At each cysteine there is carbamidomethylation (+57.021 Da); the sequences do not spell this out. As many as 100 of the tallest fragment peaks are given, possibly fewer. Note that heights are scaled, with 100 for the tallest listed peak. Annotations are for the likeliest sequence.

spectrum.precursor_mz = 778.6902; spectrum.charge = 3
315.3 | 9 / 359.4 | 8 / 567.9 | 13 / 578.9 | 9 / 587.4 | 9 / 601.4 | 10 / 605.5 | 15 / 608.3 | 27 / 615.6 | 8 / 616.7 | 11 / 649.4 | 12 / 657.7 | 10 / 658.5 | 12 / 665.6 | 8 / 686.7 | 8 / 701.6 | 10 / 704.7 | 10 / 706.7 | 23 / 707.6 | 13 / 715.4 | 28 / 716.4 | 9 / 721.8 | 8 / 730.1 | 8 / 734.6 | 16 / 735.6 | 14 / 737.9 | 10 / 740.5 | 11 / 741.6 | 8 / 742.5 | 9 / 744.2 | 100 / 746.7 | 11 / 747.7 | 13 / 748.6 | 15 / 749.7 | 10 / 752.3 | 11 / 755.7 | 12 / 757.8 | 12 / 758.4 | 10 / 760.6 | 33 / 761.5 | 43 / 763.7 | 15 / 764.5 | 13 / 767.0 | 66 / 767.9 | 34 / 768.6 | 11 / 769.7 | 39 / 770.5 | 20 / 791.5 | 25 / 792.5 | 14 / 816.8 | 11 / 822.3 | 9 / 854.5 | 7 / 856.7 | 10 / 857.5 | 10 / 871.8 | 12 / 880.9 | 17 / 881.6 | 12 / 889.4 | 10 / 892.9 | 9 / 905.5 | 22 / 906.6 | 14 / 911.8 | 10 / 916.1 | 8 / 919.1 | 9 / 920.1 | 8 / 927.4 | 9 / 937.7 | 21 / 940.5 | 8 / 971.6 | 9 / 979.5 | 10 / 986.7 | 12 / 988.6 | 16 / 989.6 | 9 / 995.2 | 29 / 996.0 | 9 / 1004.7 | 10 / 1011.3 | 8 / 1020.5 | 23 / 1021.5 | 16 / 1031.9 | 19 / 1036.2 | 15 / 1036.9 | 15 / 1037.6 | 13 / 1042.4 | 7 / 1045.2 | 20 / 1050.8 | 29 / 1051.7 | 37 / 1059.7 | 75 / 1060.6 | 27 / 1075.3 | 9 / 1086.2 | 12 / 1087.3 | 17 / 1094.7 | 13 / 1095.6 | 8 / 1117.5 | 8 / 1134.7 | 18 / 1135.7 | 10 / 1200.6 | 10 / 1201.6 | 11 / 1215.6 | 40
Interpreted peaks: 1059.7 = y18++, 995.2 = y17++, 715.4 = b12++, 791.5 = y7, 1020.5 = y9, 905.5 = y8, 937.7 = y16++, 1045.2 = b18++, 1134.7 = y10, 880.9 = y15++, 988.6 = b17++, 1021.5 = y9 13C, 605.5 = y5, 792.5 = y7 13C, 906.6 = y8 13C, 1094.7 = b19++, 567.9 = y10++, 704.7 = y12++, 1200.6 = b10, 1135.7 = y10 13C, 927.4 = b8, 587.4 = y5-H2O
Proposed peptide: SEEDLEHSCLNDNGEFVIVK
Posterior probability: 99%
Elemental formula: C98H152N26O38S | Residues the ladder does not order: S1-E2, E6-S8, C9-L10, G14-E15, F16-V17

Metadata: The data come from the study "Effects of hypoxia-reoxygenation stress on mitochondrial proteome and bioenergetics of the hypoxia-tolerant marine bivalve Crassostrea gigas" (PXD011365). In terms of species, the sample is from Magallana gigas. Experimental condition: material: gill mitochondria; extract: phosphoprotein-enriched mitochondrial proteins. enzyme=trypsin. Fragment masses are of low resolution, good to about 0.5 m/z.